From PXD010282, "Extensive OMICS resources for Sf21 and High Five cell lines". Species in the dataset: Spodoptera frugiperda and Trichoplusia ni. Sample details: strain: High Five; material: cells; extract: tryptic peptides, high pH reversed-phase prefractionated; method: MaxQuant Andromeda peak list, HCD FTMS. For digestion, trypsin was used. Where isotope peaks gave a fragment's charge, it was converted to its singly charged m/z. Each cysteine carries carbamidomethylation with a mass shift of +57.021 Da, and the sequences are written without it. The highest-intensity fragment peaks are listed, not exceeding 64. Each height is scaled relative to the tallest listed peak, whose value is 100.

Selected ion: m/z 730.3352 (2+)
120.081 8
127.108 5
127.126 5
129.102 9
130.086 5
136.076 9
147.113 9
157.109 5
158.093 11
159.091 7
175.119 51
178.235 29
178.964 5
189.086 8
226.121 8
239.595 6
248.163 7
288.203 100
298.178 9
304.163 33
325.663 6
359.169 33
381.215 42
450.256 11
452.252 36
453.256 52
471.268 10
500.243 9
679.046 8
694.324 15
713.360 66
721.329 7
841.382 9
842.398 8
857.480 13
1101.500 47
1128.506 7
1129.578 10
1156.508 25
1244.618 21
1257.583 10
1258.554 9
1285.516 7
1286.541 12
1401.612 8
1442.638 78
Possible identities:
1) RSDSTFFWEER (0.98)
Modified residues: none; Chemical formula: C65H90N18O21; Mass error: +2.1 ppm; Share of listed intensity explained: 30%; Backbone bonds with an ion: 5 of 10
Labelled peaks: 175.119 (y_1 +R); 304.163 (y_2 +E); 1101.500 (y_8); 359.169 (b_3 +RSD); 694.324 (b_6 +STF); 841.382 (b_7 +F); 1156.508 (b_9 +WE); 157.109 (y_1-H2O); 158.093 (y_1-NH3); 1286.541 (y_10-NH3); 1128.506 (a_9); 721.329 (precursor-H2O++); 120.081 (imm. F); 159.091 (imm. W)